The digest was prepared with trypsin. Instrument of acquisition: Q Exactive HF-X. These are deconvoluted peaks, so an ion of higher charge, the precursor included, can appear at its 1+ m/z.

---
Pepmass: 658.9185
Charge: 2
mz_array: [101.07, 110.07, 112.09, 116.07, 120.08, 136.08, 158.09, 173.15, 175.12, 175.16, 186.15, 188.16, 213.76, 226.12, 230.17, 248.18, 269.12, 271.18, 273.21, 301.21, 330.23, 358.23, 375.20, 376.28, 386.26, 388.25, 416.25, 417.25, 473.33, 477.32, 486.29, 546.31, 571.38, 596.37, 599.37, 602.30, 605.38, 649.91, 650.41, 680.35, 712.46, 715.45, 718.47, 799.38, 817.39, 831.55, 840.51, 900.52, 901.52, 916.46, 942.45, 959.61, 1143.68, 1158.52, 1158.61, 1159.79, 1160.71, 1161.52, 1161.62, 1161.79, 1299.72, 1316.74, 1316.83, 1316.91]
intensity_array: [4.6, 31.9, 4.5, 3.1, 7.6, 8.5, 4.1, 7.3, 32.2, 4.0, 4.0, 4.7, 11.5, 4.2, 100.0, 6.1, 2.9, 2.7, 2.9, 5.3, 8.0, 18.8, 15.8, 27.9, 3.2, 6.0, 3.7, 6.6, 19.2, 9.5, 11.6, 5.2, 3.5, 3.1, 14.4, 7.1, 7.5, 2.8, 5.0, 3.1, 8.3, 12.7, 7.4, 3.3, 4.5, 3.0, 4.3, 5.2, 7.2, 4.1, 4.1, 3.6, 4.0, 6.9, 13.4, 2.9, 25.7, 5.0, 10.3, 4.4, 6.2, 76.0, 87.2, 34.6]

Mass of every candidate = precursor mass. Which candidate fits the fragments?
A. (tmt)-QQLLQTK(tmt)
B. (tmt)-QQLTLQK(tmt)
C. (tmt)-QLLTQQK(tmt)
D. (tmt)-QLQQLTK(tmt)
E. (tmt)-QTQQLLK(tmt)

Choice A ((tmt)-QQLLQTK(tmt)).

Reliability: 99%
Labelled peaks: 376.28 [y1]; 477.32 [y2]; 605.38 [y3]; 718.47 [y4]; 831.55 [y5]; 959.61 [y6]; 358.23 [b1]; 486.29 [b2]; 599.37 [b3]; 712.46 [b4]; 840.51 [b5]; 330.23 [a1]; 571.38 [a3]; 649.91 [prec-H2O^2]; 650.41 [prec-NH3^2]; 1316.83 [prec]; 101.07 [Q immonium]; 230.17 [intact tag]